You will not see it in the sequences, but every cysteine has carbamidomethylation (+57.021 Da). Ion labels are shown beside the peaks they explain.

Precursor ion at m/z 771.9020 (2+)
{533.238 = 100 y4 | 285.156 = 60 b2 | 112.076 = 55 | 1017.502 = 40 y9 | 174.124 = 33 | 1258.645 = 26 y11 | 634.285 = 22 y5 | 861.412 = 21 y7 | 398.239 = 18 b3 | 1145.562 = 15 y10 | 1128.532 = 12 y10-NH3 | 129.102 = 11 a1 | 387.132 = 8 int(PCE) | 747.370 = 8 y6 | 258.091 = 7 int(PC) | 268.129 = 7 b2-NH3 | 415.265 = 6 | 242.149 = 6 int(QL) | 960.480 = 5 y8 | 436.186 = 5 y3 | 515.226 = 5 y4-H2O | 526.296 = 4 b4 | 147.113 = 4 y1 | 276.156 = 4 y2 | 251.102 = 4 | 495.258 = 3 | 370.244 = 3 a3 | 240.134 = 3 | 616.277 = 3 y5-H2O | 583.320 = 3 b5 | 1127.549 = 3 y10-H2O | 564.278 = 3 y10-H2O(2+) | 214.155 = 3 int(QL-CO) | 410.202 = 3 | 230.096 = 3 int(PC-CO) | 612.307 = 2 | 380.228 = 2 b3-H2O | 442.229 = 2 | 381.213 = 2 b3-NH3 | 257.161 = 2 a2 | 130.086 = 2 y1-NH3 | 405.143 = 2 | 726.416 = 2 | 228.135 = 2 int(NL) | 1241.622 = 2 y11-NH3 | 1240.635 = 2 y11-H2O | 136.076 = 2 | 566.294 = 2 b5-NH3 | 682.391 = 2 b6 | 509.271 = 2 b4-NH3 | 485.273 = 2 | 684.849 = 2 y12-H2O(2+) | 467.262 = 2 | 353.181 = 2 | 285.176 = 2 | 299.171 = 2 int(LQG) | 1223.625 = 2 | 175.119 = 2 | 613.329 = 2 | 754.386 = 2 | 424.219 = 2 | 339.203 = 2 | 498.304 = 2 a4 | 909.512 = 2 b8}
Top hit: K[+27.9949]QLQGVNLTPCEK
Probability correct: 90%
Modifications: formylation on K1; Formula: C65H111N19O22S; Explained intensity: 76%; Cleavages seen: 11 of 12

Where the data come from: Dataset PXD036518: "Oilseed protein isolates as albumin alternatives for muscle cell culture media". Sample conditions: organism: Glycine max; material: soybean protein isolate; extract: alkaline extraction, acid precipitation, soluble at pH 7.2, ultrafiltration 3 kDa. Digestion protease: trypsin. Measured on Orbitrap Exploris 480 (HCD).